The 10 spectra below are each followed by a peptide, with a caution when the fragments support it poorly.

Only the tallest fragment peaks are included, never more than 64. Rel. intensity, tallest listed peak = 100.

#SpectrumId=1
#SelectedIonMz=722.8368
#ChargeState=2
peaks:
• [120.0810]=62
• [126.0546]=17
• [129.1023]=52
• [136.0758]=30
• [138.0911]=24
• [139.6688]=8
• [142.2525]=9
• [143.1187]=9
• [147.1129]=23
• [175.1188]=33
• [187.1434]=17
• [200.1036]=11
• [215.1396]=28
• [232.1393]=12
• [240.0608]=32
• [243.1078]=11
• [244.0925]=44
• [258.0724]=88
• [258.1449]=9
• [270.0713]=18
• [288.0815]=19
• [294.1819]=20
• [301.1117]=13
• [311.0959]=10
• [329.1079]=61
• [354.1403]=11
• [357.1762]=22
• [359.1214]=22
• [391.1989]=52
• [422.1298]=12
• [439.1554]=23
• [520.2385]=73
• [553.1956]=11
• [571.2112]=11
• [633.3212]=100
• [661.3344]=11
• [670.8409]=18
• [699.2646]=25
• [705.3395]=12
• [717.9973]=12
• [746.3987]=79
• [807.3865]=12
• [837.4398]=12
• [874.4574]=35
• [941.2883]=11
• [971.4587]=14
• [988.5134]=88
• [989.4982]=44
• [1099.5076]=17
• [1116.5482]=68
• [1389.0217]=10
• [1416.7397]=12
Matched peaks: {"175.1188": "y1 +R", "391.1989": "y3 +SE", "520.2385": "y4 +E", "633.3212": "y5 +L", "746.3987": "y6 +L", "874.4574": "y7 +Q", "988.5134": "y8 +N", "1116.5482": "y9 +Q", "258.0724": "b2 +[+27.9949]-DN", "329.1079": "b3 +A", "571.2112": "b5 +QN", "699.2646": "b6 +Q", "240.0608": "b2-H2O", "311.0959": "b3-H2O", "439.1554": "b4-H2O", "553.1956": "b5-H2O", "301.1117": "a3", "200.1036": "internal AQ", "243.1078": "internal QN"}
Call: [+27.9949]-DNAQNQLLESER (prob. 0.70)

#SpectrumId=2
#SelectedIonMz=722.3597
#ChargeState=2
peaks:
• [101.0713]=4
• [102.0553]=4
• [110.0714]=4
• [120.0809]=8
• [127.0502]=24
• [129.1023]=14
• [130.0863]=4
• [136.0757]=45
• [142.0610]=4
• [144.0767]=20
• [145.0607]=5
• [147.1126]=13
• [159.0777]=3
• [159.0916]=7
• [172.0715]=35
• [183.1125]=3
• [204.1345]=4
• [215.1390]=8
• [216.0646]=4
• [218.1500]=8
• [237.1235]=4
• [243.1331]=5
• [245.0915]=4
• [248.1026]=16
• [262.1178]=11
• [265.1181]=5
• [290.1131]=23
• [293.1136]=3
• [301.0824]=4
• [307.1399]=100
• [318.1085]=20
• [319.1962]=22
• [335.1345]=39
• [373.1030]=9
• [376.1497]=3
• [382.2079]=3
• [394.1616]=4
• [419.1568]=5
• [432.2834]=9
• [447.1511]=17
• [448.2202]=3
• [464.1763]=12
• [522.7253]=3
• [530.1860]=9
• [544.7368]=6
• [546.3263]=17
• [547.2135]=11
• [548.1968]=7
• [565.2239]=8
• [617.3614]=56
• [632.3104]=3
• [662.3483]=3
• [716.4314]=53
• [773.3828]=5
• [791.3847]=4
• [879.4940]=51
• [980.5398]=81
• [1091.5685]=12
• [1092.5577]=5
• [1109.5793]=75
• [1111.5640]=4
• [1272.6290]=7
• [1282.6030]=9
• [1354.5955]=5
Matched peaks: {"147.1126": "y1 +K", "218.1500": "y2 +A", "319.1962": "y3 +T", "432.2834": "y4 +I", "546.3263": "y5 +N", "617.3614": "y6 +A", "716.4314": "y7 +V", "879.4940": "y8 +Y", "980.5398": "y9 +T", "1109.5793": "y10 +E", "172.0715": "b1 +[+57.0215]-N", "335.1345": "b2 +Y", "464.1763": "b3 +E", "565.2239": "b4 +T", "129.1023": "y1-H2O", "130.0863": "y1-NH3", "1091.5685": "y10-H2O", "1092.5577": "y10-NH3", "318.1085": "b2-NH3", "447.1511": "b3-NH3", "547.2135": "b4-H2O", "548.1968": "b4-NH3", "144.0767": "a1", "307.1399": "a2", "215.1390": "internal IT", "237.1235": "internal TY-CO", "265.1181": "internal TY", "293.1136": "internal YE", "376.1497": "internal YET-H2O", "394.1616": "internal YET", "448.2202": "internal YVAN", "102.0553": "Imm-E", "136.0757": "Imm-Y"}
Call: [+57.0215]-NYETYVANITAK (prob. 0.55)

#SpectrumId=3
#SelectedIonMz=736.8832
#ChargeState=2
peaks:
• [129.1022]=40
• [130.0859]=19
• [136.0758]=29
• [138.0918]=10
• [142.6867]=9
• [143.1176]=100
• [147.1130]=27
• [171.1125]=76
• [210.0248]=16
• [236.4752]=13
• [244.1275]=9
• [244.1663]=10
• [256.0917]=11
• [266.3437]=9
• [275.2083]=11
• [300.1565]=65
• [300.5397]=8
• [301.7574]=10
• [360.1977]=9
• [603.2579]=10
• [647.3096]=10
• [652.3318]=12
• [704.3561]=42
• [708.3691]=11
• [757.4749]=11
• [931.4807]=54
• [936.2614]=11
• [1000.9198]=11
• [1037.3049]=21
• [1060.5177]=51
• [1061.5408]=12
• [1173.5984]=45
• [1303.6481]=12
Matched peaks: {"147.1130": "y1 +K", "275.2083": "y2 +K", "704.3561": "y6", "931.4807": "y8 +NI", "1060.5177": "y9 +E", "1173.5984": "y10 +L", "708.3691": "y12²⁺ +IE", "171.1125": "b2 +GI", "300.1565": "b3 +E", "129.1022": "y1-H2O", "130.0859": "y1-NH3", "143.1176": "a2"}
Call: GIELENIDAAD[+57.0215]KK (prob. 0.35); or GIELENID[+57.0215]AADKK (prob. 0.35)
The site of the modification is ambiguous.

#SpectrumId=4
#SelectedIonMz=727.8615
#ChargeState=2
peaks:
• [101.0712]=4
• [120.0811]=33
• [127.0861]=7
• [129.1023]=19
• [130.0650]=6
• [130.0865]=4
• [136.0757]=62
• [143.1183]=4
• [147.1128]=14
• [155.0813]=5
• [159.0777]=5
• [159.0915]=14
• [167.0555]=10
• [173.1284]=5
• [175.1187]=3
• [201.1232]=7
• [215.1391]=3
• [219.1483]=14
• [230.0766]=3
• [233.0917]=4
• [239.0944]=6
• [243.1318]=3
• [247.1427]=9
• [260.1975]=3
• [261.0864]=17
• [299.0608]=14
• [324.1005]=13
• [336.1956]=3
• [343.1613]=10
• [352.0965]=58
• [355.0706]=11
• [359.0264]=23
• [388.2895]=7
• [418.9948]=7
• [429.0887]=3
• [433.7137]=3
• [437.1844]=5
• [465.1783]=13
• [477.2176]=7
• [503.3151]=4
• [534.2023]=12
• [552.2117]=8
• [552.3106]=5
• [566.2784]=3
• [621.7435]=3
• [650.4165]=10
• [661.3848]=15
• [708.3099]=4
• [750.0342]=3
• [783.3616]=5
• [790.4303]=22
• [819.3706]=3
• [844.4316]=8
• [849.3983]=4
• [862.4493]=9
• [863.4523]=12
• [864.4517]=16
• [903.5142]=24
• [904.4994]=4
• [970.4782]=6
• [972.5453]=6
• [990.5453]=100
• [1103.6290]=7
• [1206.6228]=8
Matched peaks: {"147.1128": "y1 +K", "260.1975": "y2 +L", "388.2895": "y3 +K", "503.3151": "y4 +D", "661.3848": "y6 +SA", "790.4303": "y7 +E", "903.5142": "y8 +L", "990.5453": "y9 +S", "1103.6290": "y10 +I", "552.3106": "y10²⁺", "352.0965": "b2 +[+27.9949]-C[+57.0215]Y", "465.1783": "b3 +I", "552.2117": "b4 +S", "129.1023": "y1-H2O", "130.0865": "y1-NH3", "972.5453": "y9-H2O", "534.2023": "b4-H2O", "324.1005": "a2", "437.1844": "a3", "159.0777": "internal SA", "173.1284": "internal IS-CO", "201.1232": "internal IS", "215.1391": "internal LE-CO", "243.1318": "internal LE", "136.0757": "Imm-Y"}
Call: [+27.9949]-C[+57.0215]YISLESADKLK (prob. 0.85)
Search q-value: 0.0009

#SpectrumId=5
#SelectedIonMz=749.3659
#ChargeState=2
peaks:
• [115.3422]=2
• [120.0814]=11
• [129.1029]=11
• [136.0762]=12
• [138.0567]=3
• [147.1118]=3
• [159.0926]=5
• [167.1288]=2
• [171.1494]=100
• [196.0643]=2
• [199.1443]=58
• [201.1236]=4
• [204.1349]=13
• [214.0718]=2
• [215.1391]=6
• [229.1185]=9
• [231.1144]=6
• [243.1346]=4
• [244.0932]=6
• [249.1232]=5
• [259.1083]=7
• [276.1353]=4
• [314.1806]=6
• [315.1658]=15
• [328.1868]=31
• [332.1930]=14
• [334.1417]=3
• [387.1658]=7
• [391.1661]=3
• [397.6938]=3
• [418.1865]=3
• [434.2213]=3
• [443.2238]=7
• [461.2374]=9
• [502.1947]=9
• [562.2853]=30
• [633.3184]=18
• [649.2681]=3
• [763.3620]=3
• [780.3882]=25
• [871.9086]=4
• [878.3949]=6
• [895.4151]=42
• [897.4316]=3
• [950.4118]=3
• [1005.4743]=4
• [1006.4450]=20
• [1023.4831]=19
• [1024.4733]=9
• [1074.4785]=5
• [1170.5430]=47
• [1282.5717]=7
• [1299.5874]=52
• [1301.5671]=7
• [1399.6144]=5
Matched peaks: -
Call: not identified

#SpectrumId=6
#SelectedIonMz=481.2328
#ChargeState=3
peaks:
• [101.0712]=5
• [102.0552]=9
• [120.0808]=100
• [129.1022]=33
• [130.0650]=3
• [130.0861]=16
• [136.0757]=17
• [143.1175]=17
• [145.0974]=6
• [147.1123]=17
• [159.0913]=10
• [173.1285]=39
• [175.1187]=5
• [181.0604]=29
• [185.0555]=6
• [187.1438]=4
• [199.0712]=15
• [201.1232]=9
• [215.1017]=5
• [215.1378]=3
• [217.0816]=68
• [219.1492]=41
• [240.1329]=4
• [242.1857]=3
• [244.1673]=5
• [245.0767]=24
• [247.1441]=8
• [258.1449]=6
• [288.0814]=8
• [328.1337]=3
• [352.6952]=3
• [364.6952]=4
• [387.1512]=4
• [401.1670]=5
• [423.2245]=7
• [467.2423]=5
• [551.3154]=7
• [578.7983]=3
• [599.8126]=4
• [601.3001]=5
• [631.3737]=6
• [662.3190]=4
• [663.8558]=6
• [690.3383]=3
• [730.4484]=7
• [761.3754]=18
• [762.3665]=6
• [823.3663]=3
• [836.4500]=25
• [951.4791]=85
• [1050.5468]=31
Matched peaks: {"147.1123": "y1 +K", "423.2245": "y3 +FE", "551.3154": "y4 +K", "836.4500": "y6 +D[+57.0215]L", "951.4791": "y7 +D", "1050.5468": "y8 +V", "245.0767": "b2 +DE", "129.1022": "y1-H2O", "130.0861": "y1-NH3", "258.1449": "y2-H2O", "467.2423": "y7-H2O²⁺", "217.0816": "a2", "215.1017": "internal VD", "219.1492": "internal FV-CO", "242.1857": "internal LK", "247.1441": "internal FV", "288.0814": "internal DD[+57.0215]", "387.1512": "internal VDD[+57.0215]", "401.1670": "internal DD[+57.0215]L", "102.0552": "Imm-E", "120.0808": "Imm-F"}
Call: DEFVDD[+57.0215]LKFEK (prob. 0.70)

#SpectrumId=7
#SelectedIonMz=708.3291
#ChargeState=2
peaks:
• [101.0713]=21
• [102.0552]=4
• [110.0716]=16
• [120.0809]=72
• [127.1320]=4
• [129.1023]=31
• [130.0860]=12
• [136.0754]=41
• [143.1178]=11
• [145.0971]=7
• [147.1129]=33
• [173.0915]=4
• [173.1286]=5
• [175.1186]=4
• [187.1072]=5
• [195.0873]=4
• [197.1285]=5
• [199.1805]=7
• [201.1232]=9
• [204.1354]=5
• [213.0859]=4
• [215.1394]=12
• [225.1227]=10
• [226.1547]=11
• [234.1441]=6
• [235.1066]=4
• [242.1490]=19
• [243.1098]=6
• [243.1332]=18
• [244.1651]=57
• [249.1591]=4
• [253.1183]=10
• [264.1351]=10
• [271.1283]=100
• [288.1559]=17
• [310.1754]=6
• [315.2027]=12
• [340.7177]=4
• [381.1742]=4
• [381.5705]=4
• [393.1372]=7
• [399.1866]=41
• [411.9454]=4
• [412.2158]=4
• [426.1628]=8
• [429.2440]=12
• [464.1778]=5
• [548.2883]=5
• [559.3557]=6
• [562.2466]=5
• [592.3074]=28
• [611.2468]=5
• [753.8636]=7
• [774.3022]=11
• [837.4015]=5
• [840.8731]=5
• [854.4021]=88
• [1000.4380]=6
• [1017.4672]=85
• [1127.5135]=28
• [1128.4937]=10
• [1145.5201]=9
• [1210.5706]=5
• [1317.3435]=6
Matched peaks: {"147.1129": "y1 +K", "244.1651": "y2 +P", "315.2027": "y3 +A", "429.2440": "y4 +N", "592.3074": "y5 +Y", "854.4021": "y7 +FD", "1017.4672": "y8 +Y", "1145.5201": "y9 +Q", "271.1283": "b2 +[+27.9949]-EI", "399.1866": "b3 +Q", "562.2466": "b4 +Y", "129.1023": "y1-H2O", "130.0860": "y1-NH3", "226.1547": "y2-H2O", "412.2158": "y4-NH3", "1000.4380": "y8-NH3", "1127.5135": "y9-H2O", "1128.4937": "y9-NH3", "253.1183": "b2-H2O", "381.1742": "b3-H2O", "243.1332": "a2", "242.1490": "internal IQ", "393.1372": "internal DYN", "426.1628": "internal YFD", "464.1778": "internal DYNA", "101.0713": "Imm-Q", "102.0552": "Imm-E", "120.0809": "Imm-F", "136.0754": "Imm-Y"}
Call: [+27.9949]-EIQYFDYNAPK (prob. 0.90)
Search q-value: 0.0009

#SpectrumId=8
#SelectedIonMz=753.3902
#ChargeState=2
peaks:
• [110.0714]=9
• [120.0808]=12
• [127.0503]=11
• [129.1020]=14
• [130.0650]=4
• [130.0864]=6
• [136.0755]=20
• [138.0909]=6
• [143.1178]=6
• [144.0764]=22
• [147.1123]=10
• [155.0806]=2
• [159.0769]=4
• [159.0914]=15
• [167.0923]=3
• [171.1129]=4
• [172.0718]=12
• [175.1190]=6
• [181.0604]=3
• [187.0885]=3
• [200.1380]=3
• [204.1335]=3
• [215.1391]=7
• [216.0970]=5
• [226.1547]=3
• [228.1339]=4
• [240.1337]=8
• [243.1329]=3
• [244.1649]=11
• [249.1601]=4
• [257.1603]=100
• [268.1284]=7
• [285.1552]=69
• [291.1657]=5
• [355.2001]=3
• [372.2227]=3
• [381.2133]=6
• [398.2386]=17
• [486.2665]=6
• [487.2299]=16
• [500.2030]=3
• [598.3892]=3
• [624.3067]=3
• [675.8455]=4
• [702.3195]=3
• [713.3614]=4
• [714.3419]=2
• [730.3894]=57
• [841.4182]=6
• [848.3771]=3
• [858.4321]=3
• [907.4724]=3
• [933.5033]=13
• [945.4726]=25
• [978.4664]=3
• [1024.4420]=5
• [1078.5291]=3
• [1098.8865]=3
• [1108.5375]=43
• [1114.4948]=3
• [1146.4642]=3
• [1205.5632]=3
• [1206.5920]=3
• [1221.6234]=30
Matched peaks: {"147.1123": "y1 +K", "244.1649": "y2 +P", "372.2227": "y3 +Q", "486.2665": "y4 +N", "730.3894": "y6 +PF", "945.4726": "y8 +SQ", "1108.5375": "y9 +Y", "1221.6234": "y10 +L", "172.0718": "b1 +[+57.0215]-N", "285.1552": "b2 +I", "398.2386": "b3 +L", "129.1020": "y1-H2O", "130.0864": "y1-NH3", "226.1547": "y2-H2O", "355.2001": "y3-NH3", "713.3614": "y6-NH3", "841.4182": "y7-NH3", "268.1284": "b2-NH3", "381.2133": "b3-NH3", "144.0764": "a1", "257.1603": "a2", "216.0970": "internal SQ", "487.2299": "internal QPFN", "120.0808": "Imm-F", "136.0755": "Imm-Y"}
Call: [+57.0215]-NILYSQPFNQPK (prob. 0.80)

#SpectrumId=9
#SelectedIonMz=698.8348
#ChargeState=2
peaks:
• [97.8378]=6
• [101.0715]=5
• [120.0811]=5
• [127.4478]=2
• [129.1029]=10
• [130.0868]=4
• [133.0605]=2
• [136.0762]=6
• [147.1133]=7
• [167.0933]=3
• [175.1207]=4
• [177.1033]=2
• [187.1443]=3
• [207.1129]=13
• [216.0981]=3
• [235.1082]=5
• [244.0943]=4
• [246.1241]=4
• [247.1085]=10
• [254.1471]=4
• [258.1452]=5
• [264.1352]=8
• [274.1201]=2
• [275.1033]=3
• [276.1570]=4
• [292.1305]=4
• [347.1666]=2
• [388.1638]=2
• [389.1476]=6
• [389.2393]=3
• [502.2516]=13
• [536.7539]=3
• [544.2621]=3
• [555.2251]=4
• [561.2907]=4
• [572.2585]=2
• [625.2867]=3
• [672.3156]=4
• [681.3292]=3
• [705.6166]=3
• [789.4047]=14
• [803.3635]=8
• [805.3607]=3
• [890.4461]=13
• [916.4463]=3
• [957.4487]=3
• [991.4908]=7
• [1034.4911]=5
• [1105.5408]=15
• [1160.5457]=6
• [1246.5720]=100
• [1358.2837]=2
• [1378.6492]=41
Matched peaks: {"147.1133": "y1 +K", "276.1570": "y2 +E", "389.2393": "y3 +L", "561.2907": "y4 +D[+57.0215]", "789.4047": "y6 +VE", "890.4461": "y7 +T", "991.4908": "y8 +T", "1105.5408": "y9 +N", "292.1305": "b2 +QY", "129.1029": "y1-H2O", "130.0868": "y1-NH3", "258.1452": "y2-H2O", "544.2621": "y4-NH3", "672.3156": "y5-H2O", "274.1201": "b2-H2O", "275.1033": "b2-NH3", "388.1638": "b3-H2O", "389.1476": "b3-NH3", "101.0715": "a1", "264.1352": "a2", "136.0762": "Imm-Y"}
Call: QYNTTVED[+57.0215]LEK (prob. 0.75)

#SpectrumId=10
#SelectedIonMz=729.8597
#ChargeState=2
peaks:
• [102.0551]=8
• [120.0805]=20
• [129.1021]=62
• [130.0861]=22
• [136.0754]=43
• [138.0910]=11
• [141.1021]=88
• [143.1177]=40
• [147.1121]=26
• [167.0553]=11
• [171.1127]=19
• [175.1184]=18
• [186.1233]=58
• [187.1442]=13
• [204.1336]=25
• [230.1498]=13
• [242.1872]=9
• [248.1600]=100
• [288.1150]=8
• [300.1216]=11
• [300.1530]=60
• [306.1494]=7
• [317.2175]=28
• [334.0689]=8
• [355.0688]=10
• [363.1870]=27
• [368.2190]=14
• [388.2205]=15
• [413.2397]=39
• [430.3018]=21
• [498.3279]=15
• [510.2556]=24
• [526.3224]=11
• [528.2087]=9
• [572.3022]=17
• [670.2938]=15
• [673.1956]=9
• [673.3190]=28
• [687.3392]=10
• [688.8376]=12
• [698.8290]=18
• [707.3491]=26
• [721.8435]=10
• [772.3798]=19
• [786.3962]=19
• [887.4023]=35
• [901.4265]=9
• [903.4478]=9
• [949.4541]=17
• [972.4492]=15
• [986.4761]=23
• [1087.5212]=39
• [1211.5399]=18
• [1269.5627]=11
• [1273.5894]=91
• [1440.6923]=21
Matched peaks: {"147.1121": "y1 +K", "248.1600": "y2 +T", "363.1870": "y3 +D", "510.2556": "y4 +F", "673.3190": "y5 +Y", "772.3798": "y6 +V", "887.4023": "y7 +D", "986.4761": "y8 +V", "1087.5212": "y9 +T", "1273.5894": "y11 +GE", "186.1233": "b1 +[+57.0215]-K", "572.3022": "b5", "687.3392": "b6 +D", "786.3962": "b7 +V", "949.4541": "b8 +Y", "1211.5399": "b10 +FD", "129.1021": "y1-H2O", "130.0861": "y1-NH3", "230.1498": "y2-H2O", "670.2938": "b6-NH3", "102.0551": "Imm-E", "120.0805": "Imm-F", "136.0754": "Imm-Y"}
Call: [+57.0215]-KGETVDVYFDTK (prob. 0.45); or K[+57.0215]GETVDVYFDTK (prob. 0.25)
The site of the modification is ambiguous.

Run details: Source organism: Flavobacterium johnsoniae. The peptides come from proteins digested with trypsin. Note that the instrument was Q Exactive Plus. Fragments with a clear isotope pattern were recalculated as singly charged ions.